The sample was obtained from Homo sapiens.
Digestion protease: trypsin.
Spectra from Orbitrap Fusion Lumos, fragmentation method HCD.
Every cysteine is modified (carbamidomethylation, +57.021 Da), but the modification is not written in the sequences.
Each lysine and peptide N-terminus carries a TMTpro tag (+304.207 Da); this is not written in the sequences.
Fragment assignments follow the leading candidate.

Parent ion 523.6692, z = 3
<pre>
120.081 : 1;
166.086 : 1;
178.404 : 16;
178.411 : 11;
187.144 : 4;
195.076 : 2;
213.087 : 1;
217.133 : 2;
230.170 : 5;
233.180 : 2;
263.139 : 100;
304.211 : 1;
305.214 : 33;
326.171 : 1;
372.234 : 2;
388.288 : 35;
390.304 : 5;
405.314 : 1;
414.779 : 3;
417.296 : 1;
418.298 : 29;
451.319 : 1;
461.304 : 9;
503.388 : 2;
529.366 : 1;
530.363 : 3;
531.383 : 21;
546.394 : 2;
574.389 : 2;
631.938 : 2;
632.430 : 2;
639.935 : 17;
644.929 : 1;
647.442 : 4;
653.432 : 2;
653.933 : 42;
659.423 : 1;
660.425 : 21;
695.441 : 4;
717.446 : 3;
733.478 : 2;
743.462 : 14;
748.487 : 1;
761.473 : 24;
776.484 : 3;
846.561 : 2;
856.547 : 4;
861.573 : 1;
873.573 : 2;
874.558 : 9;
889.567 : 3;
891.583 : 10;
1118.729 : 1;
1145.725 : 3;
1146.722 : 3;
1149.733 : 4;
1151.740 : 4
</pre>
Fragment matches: 166.086 -> y1+, 263.139 -> y2+, 695.441 -> y3+, 418.298 -> b1+, 531.383 -> b2+, 660.425 -> b3+, 761.473 -> b4+, 874.558 -> b5+, 653.933 -> b6++, 743.462 -> b4-H2O+, 856.547 -> b5-H2O+, 644.929 -> b6-H2O++, 390.304 -> a1+, 503.388 -> a2+, 632.430 -> a3+, 733.478 -> a4+, 846.561 -> a5+, 530.363 -> internal-KP, 546.394 -> internal-LK, 647.442 -> internal-TLK, 776.484 -> internal-ETLK, 120.081 -> imm F, 305.214 -> tag ion
Shortlist: {"LIETLKPF": "99%"}
Molecular formula: C63[13C]14H127N11[15N]4O18
Calculated mass: 1567.9835 Da
Explained intensity: 67%
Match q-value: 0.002
Measured neutral mass: 1567.986 Da
Cleavage: one end was not made by the enzyme
Stretches of unproven order: none